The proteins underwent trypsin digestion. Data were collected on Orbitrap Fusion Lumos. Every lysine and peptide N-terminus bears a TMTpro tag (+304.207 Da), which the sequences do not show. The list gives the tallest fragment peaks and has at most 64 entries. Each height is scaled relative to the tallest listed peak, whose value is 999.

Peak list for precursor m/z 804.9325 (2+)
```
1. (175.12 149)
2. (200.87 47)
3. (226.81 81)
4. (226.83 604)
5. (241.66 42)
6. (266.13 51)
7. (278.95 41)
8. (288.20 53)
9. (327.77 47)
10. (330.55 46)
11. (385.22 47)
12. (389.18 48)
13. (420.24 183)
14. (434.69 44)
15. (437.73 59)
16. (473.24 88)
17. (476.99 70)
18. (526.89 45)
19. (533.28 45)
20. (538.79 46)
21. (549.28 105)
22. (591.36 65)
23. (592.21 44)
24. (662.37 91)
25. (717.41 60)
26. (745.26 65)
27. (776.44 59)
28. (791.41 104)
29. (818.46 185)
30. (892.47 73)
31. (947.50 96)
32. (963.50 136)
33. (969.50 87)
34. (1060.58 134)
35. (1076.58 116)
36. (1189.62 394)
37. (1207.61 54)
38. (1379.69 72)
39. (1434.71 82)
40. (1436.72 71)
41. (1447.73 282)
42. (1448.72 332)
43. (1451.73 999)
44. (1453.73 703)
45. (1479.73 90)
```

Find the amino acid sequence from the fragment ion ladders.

A precursor at m/z 804.9325 with charge 2+ means a neutral mass of 1607.850 Da.

y-ion ladder, read starting at the C-terminus, from H2O plus a proton (19.018):
y1 175.12: +156.10 = R
y2 288.20: +113.08 = L/I
y4 533.28: +245.08 = perhaps M + N (order unknown)
y6 717.41: +184.13 = perhaps A + L/I (order unknown)
y7 818.46: +101.05 = T
y8 947.50: +129.04 = E
y9 1060.58: +113.08 = L/I
y10 1189.62: +129.04 = E
What remains between the final y ion and the whole peptide (MH+)? 419.24 = D with the terminal +304.21

The b series is read from the N-terminus and starts from a proton (1.007):
b1 420.24: +419.23 = D with the terminal +304.21
b2 549.28: +129.04 = E
b3 662.37: +113.09 = L/I
b4 791.41: +129.04 = E
b5 892.47: +101.06 = T
b6 963.50: +71.03 = A
b7 1076.58: +113.08 = L/I
b8 1207.61: +131.03 = M
Remaining mass between the last b ion and MH+ - H2O: 383.24 = a gap (residues unknown)

Across the two ladders, b 1207.61 to the complement of y 288.20: 114.06 = N

Answer: the peptide is DEIETALMNIR, with calculated mass 1607.851 Da. The ladders do not distinguish L from I.

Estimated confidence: 99%
Fragment ions:
mz,ion
175.12,y1
288.20,y2
533.28,y4
717.41,y6
818.46,y7
947.50,y8
1060.58,y9
1189.62,y10
420.24,b1
549.28,b2
662.37,b3
791.41,b4
892.47,b5
963.50,b6
1076.58,b7
1207.61,b8
385.22,y3-NH3